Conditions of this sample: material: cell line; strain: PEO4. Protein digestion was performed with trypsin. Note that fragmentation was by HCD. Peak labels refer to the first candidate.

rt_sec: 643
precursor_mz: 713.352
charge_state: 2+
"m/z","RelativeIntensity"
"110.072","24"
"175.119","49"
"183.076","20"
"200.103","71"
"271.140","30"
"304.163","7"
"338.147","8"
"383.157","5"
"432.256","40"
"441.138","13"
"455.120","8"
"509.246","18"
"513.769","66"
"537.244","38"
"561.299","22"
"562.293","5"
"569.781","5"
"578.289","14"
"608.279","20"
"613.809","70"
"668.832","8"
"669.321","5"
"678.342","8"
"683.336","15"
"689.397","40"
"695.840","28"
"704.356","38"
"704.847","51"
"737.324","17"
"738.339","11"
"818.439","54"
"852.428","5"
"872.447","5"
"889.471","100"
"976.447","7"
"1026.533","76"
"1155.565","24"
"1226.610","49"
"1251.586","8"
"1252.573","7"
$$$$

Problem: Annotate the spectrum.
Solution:
110.07,immonium H
175.12,y1
183.08,b2-NH3
200.10,b2
271.14,b3
304.16,y2
338.15,internal AEH
383.16,b4-NH3
432.26,y3
509.25,a5
513.77,y8++
537.24,b5
561.30,y4
569.78,y9-NH3++
578.29,y9++
608.28,b6
613.81,y10++
668.83,y11-H2O++
669.32,y11-NH3++
689.40,y5
704.36,p-H2O++
704.85,p-NH3++
737.32,b7
818.44,y6
872.45,y7-NH3
889.47,y7
976.45,b9-H2O
1026.53,y8
1155.57,y9
1226.61,y10
1251.59,b11

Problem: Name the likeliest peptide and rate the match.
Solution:
* AQAEHAEKEKER: fairly high, 90%

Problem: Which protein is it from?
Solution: Bromodomain-containing protein 4 (BRD4, O60885), residues 1243 to 1254.